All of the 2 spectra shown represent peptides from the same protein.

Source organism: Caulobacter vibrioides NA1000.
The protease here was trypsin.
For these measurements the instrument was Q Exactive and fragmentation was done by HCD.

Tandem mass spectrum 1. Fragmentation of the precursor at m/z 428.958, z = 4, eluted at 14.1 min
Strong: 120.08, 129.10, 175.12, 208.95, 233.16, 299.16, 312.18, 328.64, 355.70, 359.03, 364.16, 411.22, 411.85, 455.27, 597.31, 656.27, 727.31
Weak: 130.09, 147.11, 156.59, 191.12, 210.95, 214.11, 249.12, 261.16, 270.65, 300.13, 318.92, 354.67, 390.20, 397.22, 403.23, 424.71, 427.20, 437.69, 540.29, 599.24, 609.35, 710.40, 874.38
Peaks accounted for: 175.12 -> y1 +R | 312.18 -> y2 +H | 156.59 -> y2^2+ | 427.20 -> y3 +D | 214.11 -> y3^2+ | 300.13 -> y5^2+ +GD | 656.27 -> y6 +G | 328.64 -> y6^2+ | 727.31 -> y7 +A | 364.16 -> y7^2+ | 874.38 -> y8 +F | 437.69 -> y8^2+ | 455.27 -> b4 | 609.35 -> b6 +PG | 710.40 -> b7 +T | 355.70 -> b7^2+ | 411.22 -> b8-18^2+ | 424.71 -> precursor-17^4+ | 120.08 -> imm. F
Best match: LARNPGTEFAGGDDHR
Confidence: 0.99

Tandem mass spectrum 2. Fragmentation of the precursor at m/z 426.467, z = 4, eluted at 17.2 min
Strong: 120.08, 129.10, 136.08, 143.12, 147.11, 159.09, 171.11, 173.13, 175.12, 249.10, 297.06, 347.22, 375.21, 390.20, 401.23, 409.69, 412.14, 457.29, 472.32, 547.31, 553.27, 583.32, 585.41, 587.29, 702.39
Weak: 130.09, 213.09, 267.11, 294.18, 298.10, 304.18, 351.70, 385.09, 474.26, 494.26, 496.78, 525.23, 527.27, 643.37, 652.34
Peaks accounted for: 147.11 -> y1 +K | 294.18 -> y5^2+ | 702.39 -> y6 +D | 351.70 -> y6^2+ | 401.23 -> y7^2+ +V | 494.26 -> y9^2+ +DA | 304.18 -> b2 +RF | 375.21 -> b3 +A | 587.29 -> b5 +PD | 129.10 -> y1-18 | 130.09 -> y1-17 | 347.22 -> a3 | 120.08 -> imm. F
Best match: RFAPDEDAVDGRLNK
Confidence: 0.99

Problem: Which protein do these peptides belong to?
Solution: Uncharacterized protein (CCNA_01520, A0A0H3C9L7).

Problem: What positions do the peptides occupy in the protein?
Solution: LARNPGTEFAGGDDHR (10-25), RFAPDEDAVDGRLNK (55-69).

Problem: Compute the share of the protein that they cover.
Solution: 25% of the sequence (31 out of 124 residues).